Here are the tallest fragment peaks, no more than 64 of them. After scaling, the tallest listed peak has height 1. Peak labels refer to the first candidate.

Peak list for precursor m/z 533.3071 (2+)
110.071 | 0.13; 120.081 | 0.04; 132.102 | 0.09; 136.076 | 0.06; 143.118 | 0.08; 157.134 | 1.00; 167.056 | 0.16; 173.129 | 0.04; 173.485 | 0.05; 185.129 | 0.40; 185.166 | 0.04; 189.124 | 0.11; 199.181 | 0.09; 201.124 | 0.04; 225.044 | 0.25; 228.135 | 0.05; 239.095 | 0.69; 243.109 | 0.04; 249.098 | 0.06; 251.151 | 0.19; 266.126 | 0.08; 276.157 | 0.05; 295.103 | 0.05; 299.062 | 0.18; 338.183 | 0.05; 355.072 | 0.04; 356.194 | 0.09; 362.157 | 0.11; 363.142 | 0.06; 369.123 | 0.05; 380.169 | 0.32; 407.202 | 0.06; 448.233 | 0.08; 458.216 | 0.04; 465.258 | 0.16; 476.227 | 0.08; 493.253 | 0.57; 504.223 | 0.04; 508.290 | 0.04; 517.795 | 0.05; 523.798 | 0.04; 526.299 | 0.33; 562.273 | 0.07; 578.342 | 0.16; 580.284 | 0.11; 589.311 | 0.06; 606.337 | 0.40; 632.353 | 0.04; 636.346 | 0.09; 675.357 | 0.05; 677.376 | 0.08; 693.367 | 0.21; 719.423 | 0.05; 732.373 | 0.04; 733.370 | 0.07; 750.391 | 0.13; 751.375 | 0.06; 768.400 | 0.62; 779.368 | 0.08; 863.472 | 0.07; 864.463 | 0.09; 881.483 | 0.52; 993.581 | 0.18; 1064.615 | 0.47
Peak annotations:
- 132.10: y1
- 189.12: y2
- 276.16: y3
- 526.30: y5
- 768.40: y7
- 881.48: y8
- 185.13: b2
- 677.38: b6
- 508.29: y5-H2O
- 636.35: y6-H2O
- 750.39: y7-H2O
- 751.38: y7-NH3
- 863.47: y8-H2O
- 864.46: y8-NH3
- 157.13: a2
- 338.18: internal-HLS
- 356.19: internal-INQ
- 380.17: internal-NQH
- 493.25: internal-INQH
- 110.07: H immonium
Suggested sequence: ALINQHLSGL (near certain, 99%)
Error: +1.7 ppm | Bonds covered: 7 of 9 | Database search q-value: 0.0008 | Protein: Phosducin-like protein 3 (PDCL3, Q9H2J4) | Location: 128-137 | Organism: Homo sapiens | Order not fixed by the main ion series: A1-L2, N4-Q5

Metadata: The sample was prepared from Homo sapiens. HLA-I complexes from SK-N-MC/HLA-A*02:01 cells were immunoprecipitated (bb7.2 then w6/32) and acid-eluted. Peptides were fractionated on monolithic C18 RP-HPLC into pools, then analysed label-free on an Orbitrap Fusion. Sample details: run type: fraction series; strain: SK-N-MC expressing HLA-A*02:01; material: cells; health: Ewing sarcoma; treatment: untreated; extract: HLA class I peptides (bb7.2 immunoprecipitation); fraction: 1. No digest: the peptides were measured without adding a protease. The measurements were made on Orbitrap Fusion.